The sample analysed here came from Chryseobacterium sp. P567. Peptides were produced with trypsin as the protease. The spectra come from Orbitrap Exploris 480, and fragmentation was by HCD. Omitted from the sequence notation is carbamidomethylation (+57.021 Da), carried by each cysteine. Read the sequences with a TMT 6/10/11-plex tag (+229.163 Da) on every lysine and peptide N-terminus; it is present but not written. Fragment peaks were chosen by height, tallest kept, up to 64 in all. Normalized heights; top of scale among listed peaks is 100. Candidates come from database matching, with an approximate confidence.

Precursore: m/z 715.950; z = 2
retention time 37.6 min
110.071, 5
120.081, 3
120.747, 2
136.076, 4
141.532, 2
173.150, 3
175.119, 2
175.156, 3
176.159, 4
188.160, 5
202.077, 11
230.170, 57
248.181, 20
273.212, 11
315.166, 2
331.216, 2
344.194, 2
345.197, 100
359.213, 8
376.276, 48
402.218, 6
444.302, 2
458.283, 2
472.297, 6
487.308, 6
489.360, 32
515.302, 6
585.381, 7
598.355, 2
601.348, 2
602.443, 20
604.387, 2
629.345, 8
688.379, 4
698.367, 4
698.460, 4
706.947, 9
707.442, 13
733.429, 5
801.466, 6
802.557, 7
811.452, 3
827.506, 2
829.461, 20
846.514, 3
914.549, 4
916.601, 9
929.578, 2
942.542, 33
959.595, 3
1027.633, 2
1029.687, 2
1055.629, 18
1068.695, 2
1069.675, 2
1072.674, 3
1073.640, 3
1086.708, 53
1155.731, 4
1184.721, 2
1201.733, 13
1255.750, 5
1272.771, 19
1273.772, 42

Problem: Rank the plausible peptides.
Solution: EILIEDIK (confidence 0.99)

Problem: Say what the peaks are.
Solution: 230.170 is intact tag, 376.276 is y1, 942.542 is b6, 489.360 is y2, 707.442 is precursor-H2O++ isotope, 706.947 is precursor-H2O++, 359.213 is b1, 585.381 is b3, 472.297 is b2, 733.429 is y4, 698.460 is b4, 846.514 is y5, 959.595 is y6, 1072.674 is y7, 604.387 is y3, 827.506 is b5, 444.302 is a2, 331.216 is a1

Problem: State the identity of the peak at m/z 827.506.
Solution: m/z 827.506, ion b5, the first 5 residues (EILIE), charge 1+.

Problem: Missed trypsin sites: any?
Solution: No.

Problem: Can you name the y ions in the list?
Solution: y1, y2, y3, y4, y5, y6 and y7.

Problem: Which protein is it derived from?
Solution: SCO family protein (EU348_12605, A0A411DU77, Chryseobacterium indologenes), residues 217 to 224; the same sequence is also encoded elsewhere (other genes: 4).